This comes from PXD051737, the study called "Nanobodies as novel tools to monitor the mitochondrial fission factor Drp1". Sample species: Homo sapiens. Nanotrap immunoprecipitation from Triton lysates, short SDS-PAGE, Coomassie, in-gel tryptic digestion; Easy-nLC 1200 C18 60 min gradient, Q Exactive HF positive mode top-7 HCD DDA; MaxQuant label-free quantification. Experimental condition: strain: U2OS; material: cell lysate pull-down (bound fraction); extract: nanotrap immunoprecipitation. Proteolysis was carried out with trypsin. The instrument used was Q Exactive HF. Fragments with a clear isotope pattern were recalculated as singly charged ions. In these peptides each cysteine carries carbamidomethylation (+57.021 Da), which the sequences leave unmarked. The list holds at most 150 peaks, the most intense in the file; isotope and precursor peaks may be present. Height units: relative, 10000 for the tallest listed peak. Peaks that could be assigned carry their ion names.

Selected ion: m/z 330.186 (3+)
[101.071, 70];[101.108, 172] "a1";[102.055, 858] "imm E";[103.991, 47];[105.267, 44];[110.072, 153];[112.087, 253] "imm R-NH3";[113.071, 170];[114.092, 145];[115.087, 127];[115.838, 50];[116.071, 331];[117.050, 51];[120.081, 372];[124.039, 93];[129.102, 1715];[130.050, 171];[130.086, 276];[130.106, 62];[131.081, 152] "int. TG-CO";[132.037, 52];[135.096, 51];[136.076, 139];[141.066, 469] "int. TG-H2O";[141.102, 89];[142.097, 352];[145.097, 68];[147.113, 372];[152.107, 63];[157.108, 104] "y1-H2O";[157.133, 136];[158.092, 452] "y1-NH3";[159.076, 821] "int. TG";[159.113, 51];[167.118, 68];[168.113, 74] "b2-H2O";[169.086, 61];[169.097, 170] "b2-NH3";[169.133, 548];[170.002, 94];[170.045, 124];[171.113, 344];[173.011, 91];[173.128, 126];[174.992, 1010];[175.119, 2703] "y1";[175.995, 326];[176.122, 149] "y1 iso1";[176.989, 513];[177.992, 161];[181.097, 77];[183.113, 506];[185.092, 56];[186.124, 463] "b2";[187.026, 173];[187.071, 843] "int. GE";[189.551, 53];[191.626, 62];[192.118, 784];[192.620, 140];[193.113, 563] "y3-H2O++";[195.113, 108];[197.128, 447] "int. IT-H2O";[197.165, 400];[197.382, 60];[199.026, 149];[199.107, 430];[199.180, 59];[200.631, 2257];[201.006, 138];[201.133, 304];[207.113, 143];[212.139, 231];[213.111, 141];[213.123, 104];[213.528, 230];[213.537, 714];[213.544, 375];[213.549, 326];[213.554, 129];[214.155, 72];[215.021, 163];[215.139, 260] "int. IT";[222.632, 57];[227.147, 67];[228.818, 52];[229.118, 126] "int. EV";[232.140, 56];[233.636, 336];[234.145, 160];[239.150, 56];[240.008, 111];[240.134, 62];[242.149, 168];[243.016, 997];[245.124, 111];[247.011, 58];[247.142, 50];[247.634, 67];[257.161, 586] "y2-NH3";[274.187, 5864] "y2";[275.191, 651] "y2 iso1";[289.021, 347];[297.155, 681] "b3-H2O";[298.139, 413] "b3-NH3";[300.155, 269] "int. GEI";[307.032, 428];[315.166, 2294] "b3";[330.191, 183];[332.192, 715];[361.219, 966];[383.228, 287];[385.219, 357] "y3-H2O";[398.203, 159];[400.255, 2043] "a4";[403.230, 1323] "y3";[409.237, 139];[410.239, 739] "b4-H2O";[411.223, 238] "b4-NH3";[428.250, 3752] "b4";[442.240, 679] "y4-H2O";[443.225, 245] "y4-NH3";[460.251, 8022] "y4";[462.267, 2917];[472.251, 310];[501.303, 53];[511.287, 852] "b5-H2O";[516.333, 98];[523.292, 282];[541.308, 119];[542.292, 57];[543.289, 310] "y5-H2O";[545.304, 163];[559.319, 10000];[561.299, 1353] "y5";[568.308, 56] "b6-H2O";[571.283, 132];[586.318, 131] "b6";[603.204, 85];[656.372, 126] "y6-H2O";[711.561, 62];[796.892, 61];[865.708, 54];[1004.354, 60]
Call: KGEITGEVR
Estimated confidence: weak
Next best: KGELTGEVR - weak